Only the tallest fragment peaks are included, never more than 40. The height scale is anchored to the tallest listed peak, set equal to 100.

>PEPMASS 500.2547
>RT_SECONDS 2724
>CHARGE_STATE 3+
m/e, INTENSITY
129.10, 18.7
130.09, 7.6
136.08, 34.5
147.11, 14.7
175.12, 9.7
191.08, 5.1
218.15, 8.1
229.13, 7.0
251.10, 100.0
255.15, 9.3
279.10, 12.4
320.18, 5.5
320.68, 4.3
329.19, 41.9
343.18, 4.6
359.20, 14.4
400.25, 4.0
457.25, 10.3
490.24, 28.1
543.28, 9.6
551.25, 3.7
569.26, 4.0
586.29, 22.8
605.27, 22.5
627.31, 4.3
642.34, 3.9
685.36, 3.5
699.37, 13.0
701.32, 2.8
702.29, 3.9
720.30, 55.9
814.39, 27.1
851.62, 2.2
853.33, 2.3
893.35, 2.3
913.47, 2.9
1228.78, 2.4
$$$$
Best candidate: RKGDEVDGVD(-h2o)EVAK
Reliability: 50%
Alternative assignments: RKGDEVDGVDE(-h2o)VAK 35%
Localization is not certain.
Organism: Homo sapiens
Annotation (best match):
- 814.39: y8
- 586.29: b5
- 129.10: y1-H2O
- 147.11: y1
- 699.37: y7
- 457.25: b4
- 543.28: y5
- 218.15: y2
- 130.09: y1-NH3
- 229.13: b4^2+
- 343.18: b6^2+
- 642.34: y6
- 685.36: b6
- 913.47: y9

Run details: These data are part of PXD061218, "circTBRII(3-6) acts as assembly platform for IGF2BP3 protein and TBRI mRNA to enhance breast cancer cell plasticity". Species: Homo sapiens. The peptides result from digestion with trypsin. Run on Orbitrap Exploris 480, fragmented with HCD.